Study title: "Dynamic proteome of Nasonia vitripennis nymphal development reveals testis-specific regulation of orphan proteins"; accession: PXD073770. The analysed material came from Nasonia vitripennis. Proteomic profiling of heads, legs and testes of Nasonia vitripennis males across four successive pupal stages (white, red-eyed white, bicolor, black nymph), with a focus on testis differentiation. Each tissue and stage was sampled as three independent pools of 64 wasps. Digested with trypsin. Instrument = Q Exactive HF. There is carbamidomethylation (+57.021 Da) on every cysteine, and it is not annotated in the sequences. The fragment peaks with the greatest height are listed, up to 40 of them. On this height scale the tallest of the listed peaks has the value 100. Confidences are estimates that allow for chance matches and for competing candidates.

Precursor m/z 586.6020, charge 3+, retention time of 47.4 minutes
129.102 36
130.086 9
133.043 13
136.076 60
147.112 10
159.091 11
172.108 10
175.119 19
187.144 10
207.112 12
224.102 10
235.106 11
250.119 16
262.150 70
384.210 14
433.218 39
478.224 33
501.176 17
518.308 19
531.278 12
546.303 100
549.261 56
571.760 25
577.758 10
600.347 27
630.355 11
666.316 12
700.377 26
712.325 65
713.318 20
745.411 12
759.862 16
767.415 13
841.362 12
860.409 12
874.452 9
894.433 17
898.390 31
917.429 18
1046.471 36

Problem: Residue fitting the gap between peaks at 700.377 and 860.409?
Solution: The peaks are 160.032 apart, matching cysteine (C) with carbamidomethylation with residue mass 160.031.

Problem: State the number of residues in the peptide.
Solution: The peptide is 15 residues long.

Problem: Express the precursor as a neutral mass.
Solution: From (m/z − 1.00728) × 3 we get 1756.784 Da.

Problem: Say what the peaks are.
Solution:
ion	m/z
imm. C(cam)	133.043
imm. Y	136.076
y1	175.119
internal-YA-CO	207.112
internal-YA	235.106
y2	262.150
b3	433.218
y4	478.224
internal-PGCGE	501.176
a4	518.308
b4	546.303
y5	549.261
b6	700.377
y6	712.325
y7	841.362
b7	860.409
y8	898.390
b8	917.429
b9	1046.471

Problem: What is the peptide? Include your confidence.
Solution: RFEIPGCGEYATDSR (firm)

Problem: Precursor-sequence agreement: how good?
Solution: Compared with the calculated m/z (586.6019), the error amounts to +0.2 ppm.